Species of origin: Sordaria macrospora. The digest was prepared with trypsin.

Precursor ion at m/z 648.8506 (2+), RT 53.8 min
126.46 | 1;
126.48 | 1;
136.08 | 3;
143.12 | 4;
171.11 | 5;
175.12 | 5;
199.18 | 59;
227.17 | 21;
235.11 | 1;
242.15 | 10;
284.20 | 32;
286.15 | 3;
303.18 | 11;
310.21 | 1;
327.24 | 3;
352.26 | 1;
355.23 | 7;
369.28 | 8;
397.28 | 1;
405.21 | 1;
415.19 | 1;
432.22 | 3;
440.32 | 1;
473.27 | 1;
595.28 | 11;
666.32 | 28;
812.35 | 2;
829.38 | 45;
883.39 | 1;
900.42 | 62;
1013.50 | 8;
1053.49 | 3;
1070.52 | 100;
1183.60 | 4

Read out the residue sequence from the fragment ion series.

The precursor ion (m/z 648.8506, charge 2+) has a neutral mass of 1295.687 Da.

For the y series, read from the C-terminus and start from water plus a proton (19.018):
y1 175.12: +156.10 = R
y2 303.18: +128.06 = Q
y3 432.22: +129.04 = E
y4 595.28: +163.06 = Y
y5 666.32: +71.04 = A
y6 829.38: +163.06 = Y
y7 900.42: +71.04 = A
y8 1013.50: +113.08 = L/I
y9 1070.52: +57.02 = G
Final y -> MH+: 226.17 = perhaps L/I + L/I

b ladder, starting at 1.007 for a proton, read from the N-terminus:
b2 227.17: +226.16 = perhaps L/I + L/I
b3 284.20: +57.03 = G
b4 397.28: +113.08 = L/I

These singly charged ions give only part of the sequence: [226.16 Da]GLAYAYEQR. Read L as L or I.

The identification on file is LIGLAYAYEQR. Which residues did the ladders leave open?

226.16 = LI (calculated 226.168)
The whole peptide comes to 1295.687 Da, against 1295.687 measured.

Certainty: very strong, 99%
Matched peaks:
- 175.12: y1 +R
- 303.18: y2 +Q
- 432.22: y3 +E
- 595.28: y4 +Y
- 666.32: y5 +A
- 829.38: y6 +Y
- 415.19: y6(2+)
- 900.42: y7 +A
- 1013.50: y8 +L
- 1070.52: y9 +G
- 227.17: b2 +LI
- 284.20: b3 +G
- 397.28: b4 +L
- 286.15: y2-NH3
- 812.35: y6-NH3
- 883.39: y7-NH3
- 1053.49: y9-NH3
- 199.18: a2
- 369.28: a4
- 143.12: internal IG-CO
- 171.11: internal IG
- 235.11: internal AY
- 242.15: internal GLA
- 355.23: internal IGLA
- 405.21: internal GLAY
- 136.08: Y immonium